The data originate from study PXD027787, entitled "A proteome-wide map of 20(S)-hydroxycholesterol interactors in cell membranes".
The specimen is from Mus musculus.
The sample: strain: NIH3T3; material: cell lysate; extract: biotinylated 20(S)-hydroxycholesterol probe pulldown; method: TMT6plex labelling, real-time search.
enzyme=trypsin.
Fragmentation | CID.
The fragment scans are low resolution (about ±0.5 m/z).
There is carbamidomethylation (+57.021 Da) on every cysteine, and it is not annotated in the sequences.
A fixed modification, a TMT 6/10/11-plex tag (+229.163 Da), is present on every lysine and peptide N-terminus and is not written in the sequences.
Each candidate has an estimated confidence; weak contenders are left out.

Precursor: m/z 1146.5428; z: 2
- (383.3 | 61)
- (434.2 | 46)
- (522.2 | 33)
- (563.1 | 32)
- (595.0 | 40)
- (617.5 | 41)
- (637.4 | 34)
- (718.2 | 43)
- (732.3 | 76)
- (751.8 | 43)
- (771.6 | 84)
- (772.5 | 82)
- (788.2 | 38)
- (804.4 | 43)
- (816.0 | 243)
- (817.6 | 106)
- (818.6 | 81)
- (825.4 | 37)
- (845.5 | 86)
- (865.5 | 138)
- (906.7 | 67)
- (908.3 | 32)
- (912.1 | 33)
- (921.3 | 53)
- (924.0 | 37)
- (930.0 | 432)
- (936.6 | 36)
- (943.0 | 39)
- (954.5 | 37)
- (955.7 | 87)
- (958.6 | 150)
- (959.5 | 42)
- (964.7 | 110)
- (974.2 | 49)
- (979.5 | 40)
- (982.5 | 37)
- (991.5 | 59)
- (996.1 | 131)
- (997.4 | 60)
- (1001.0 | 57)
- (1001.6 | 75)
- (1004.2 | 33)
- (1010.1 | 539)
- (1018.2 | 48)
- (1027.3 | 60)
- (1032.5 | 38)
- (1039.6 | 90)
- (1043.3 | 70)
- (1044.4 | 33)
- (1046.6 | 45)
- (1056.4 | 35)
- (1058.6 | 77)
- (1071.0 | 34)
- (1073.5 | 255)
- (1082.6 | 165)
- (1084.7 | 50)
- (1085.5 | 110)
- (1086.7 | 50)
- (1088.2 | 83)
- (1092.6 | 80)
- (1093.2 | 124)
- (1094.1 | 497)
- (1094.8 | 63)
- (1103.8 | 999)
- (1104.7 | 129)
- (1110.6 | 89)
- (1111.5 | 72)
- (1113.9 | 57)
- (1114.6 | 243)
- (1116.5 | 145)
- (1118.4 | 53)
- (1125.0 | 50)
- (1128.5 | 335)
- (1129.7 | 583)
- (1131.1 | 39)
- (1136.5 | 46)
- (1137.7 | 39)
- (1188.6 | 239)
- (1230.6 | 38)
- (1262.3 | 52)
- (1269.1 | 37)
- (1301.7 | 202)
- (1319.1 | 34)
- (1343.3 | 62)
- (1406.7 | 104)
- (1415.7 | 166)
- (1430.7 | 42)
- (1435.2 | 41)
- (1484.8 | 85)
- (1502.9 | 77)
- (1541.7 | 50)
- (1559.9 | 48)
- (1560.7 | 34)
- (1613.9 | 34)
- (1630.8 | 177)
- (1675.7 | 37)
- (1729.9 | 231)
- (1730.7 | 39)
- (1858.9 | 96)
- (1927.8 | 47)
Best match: H[+15.9949]PHDIIDDINSGAVECPAS - good / HPH[+15.9949]DIIDDINSGAVECPAS - speculative
Localization is not certain.
PTMs: oxidation on H1
Molecular formula: C93[13C]4H151N26[15N]O35S
Mass error: +0.8 ppm
Matched intensity: 40%
Backbone bonds with an ion: 14 of 18
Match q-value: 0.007
Organism: Mus musculus
Observed mass: 2291.071 Da
Order not fixed by the main ion series: P2-D4, S11-G12, P17-A18
What each peak is (first sequence): 383.3 b1, 434.2 y4, 563.1 y5, 732.3 b4, 816.0 b13++, 817.6 a5, 845.5 b5, 865.5 b14++, 930.0 b15++, 955.7 y18++, 958.6 b6, 959.5 b6 isotope, 991.5 y10, 1010.1 b16++, 1073.5 b7, 1094.1 b18++, 1188.6 b8, 1301.7 b9, 1415.7 b10, 1430.7 y14-NH3, 1484.8 b11-H2O, 1541.7 b12-H2O, 1559.9 b12, 1630.8 b13, 1729.9 b14, 1730.7 b14 isotope, 1858.9 b15